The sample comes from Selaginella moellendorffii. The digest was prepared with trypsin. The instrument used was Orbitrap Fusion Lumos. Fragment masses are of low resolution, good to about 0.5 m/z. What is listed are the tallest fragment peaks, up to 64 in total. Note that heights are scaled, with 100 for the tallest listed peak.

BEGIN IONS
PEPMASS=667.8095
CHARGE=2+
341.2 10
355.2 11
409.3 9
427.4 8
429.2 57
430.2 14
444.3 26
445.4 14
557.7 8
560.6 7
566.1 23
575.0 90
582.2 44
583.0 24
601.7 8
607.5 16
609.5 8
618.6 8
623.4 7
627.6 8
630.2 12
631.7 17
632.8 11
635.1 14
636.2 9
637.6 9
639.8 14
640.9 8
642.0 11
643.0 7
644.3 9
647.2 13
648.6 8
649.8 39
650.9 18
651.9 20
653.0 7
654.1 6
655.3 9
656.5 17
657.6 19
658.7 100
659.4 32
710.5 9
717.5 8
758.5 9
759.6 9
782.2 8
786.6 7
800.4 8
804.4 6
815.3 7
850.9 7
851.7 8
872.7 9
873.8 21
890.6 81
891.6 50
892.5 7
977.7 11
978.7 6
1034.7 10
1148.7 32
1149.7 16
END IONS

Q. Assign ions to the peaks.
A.
444.3 y(4)
607.5 y(5)
890.6 y(7)
977.7 y(8)
1034.7 y(9)
1148.7 y(11)
575.0 y(11)++
710.5 b(8)-H2O
658.7 precursor-H2O++
978.7 y(8) iso1
1149.7 y(11) iso1

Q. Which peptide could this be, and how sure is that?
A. SVGGGSPWYGPDR (prob. 0.99)

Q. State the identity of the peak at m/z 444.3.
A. It is y(4) at m/z 444.3: the last 4 residues (GPDR), charge 1+.

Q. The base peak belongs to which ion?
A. The ion at m/z 658.7 is precursor-H2O++, corresponding to the whole peptide after loss of water.

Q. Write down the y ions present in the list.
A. y4, y5, y7, y8, y9 and y11.